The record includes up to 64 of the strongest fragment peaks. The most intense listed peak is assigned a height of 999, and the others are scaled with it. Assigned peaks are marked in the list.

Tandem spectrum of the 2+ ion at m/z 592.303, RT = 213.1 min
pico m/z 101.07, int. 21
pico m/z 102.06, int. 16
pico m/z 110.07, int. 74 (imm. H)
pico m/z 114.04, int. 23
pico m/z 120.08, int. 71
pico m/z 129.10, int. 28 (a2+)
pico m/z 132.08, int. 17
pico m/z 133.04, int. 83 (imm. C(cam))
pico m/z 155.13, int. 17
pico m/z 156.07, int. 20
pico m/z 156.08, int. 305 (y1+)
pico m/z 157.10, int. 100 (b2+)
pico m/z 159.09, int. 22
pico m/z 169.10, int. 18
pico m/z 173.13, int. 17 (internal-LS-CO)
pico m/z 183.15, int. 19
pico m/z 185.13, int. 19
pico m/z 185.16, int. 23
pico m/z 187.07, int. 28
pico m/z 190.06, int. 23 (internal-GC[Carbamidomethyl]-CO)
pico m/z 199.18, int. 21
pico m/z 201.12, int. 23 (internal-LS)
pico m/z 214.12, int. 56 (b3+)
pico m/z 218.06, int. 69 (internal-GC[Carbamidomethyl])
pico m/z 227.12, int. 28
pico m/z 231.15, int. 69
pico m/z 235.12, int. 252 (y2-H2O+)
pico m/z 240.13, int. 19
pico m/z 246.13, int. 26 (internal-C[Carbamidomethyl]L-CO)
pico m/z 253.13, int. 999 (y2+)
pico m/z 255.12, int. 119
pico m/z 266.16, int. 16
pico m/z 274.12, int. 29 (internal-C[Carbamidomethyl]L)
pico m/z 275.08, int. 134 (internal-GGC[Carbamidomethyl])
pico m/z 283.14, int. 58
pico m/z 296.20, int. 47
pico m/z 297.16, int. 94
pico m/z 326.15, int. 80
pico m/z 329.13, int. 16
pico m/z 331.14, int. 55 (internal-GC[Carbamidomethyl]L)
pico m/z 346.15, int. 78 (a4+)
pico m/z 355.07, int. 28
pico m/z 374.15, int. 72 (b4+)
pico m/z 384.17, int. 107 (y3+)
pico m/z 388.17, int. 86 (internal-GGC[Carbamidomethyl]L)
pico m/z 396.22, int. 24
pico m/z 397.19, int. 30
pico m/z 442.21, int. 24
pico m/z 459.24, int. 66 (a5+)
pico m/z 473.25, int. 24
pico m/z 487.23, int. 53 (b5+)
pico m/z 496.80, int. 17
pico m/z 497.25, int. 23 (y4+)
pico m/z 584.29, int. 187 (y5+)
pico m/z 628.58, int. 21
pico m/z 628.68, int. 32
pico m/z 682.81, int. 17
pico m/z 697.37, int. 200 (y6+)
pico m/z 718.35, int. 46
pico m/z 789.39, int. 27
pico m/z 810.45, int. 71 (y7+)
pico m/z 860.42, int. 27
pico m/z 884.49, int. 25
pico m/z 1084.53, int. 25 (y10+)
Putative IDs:
  VGGC[Carbamidomethyl]LLSLMPH	confident
Modifications: carbamidomethylation on C4
Elemental formula: C51H86N14O14S2
Theoretical neutral mass: 1182.5889 Da
Bond coverage: 10 of 10
Taxon: Homo sapiens
Observed mass: 1182.591 Da

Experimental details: Derived from Homo sapiens. The sample: material: formalin-fixed paraffin-embedded tumor tissue; clinical group: diffuse large B-cell lymphoma; mixed: patient tumor and super-SILAC cell line standard; extract: tryptic peptides, strong anion exchange fractionation. Fragmentation type: HCD.